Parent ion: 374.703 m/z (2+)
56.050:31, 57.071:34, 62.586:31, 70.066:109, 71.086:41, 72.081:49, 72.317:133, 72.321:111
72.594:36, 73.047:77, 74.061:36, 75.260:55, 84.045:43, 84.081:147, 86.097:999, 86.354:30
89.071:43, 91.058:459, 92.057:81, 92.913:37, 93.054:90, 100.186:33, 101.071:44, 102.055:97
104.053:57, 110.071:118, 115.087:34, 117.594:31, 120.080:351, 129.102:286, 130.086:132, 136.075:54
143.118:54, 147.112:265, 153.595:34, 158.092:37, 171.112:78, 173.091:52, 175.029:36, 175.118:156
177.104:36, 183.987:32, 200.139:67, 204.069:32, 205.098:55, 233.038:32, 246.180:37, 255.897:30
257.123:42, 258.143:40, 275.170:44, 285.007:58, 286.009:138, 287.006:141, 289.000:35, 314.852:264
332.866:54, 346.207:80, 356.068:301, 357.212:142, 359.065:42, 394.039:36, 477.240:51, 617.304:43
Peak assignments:
147.112 y(1) +K
275.170 y(2) +Q
346.207 y(3) +A
171.112 b(2) +LG
129.102 y(1)-H2O
130.086 y(1)-NH3
258.143 y(2)-NH3
617.304 y(6)-H2O
143.118 a(2)
74.061 imm(T)
84.045 imm(Q-NH3)
84.081 imm(K-NH3)
86.097 imm(L/I)
101.071 imm(Q)
104.053 imm(M)
Top hit: LGTMAQK (secure)
PTMs: none; Molecular formula: C31H57N9O10S; Theoretical neutral mass: 747.3949 Da; Explained intensity: 36%; Cleavages seen: 4 of 6; Protein match: Glycine--tRNA ligase beta subunit (glyS, A0A0K2GG37); Protein's organism: Nitrospira moscoviensis

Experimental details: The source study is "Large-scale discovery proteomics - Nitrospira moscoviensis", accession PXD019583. Organism(s): Nitrospira moscoviensis. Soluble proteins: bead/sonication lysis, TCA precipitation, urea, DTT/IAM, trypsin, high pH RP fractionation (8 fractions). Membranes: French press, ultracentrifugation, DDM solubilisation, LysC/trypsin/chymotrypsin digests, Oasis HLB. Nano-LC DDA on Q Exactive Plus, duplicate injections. Recorded for this sample: run type: fraction series; strain: M-1; genome: NZ_CP011801.1; material: cells; medium: NOB mineral salts medium with nitrite; setting: membrane bioreactor, steady state; extract: soluble protein fraction, high pH reversed-phase fractionated; fraction: high pH fraction 8. The digest was prepared with trypsin.